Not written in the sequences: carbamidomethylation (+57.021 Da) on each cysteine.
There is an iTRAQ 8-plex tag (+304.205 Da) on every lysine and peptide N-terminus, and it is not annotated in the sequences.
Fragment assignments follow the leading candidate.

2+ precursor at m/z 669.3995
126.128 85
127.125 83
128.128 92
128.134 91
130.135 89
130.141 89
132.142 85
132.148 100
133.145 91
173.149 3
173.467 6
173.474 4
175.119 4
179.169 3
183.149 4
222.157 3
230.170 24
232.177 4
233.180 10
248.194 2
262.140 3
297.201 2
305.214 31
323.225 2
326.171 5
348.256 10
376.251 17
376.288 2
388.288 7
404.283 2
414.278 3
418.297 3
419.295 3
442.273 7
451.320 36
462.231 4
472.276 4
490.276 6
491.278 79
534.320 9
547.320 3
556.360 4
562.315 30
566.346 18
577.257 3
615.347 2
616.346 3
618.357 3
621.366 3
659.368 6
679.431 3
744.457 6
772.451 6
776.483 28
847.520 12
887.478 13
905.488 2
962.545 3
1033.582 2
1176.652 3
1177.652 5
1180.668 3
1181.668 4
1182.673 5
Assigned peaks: 451.320 y1 +K | 566.346 y2 +D | 679.431 y3 +I | 776.483 y4 +P | 847.520 y5 +A | 962.545 y6 +D | 376.251 b1 +A | 491.278 b2 +D | 562.315 b3 +A | 659.368 b4 +P | 772.451 b5 +I | 887.478 b6 +D | 348.256 a1 | 534.320 a3 | 744.457 a5 | 326.171 PID internal | 305.214 intact tag
Proposed sequence: ADAPIDK, 0.99
Molecular formula: C45[13C]14H100N14[15N]2O18
Theoretical neutral mass: 1336.7812 Da
Mass error: +2.4 ppm
Explained intensity: 24%
Residues whose order the peaks leave open: none

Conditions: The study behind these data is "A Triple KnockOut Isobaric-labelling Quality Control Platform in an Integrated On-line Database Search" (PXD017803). Sample: Saccharomyces cerevisiae. The protease used was trypsin. Dissociation method: HCD.